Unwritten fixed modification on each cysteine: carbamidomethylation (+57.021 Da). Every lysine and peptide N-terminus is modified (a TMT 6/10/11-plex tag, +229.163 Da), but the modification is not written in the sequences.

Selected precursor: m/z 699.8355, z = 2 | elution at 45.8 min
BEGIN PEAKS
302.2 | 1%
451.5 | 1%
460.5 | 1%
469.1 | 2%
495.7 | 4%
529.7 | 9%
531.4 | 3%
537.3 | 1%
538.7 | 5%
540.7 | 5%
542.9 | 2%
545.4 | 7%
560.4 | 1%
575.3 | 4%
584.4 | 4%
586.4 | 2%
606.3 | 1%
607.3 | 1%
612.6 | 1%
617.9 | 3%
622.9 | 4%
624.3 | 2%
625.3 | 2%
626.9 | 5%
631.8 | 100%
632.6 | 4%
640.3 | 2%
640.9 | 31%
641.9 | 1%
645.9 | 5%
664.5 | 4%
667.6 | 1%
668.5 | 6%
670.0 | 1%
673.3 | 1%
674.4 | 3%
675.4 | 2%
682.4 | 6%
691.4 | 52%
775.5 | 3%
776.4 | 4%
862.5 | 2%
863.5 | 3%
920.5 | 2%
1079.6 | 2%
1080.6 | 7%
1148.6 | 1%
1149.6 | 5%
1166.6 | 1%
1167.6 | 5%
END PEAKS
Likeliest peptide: VTDETSGCSLT, probability 90%
Modified residues: only the fixed ones | Monoisotopic mass: 1397.6547 Da | Bonds covered: 4 of 10 | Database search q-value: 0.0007 | Protein match: Pre-mRNA-processing factor 19 (PRPF19, Q9UMS4) | Position in protein: 344-354 | Protein's organism: Homo sapiens | Precursor neutral mass: 1397.656 Da | Order not shown by the fragments: V1-D3, S6-C8, S9-T11
Matched peaks: 545.4 [b3], 624.3 [y6], 674.4 [b4], 775.5 [b5], 1079.6 [b8]

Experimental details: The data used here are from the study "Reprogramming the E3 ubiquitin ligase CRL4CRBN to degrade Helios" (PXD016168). The sample was prepared from Homo sapiens. Sample conditions: run type: fraction series; strain: Jurkat; material: cells; health: T-cell acute lymphoblastic leukemia cell line; time: 4 hours; tmt channels: vehicle (DMSO) x3, ALV1 1 µM, ALV2 1 µM; fraction: 14. Digested with trypsin. These are CID spectra acquired on Orbitrap Fusion Lumos. MS2 resolution: low (0.5 m/z tolerance).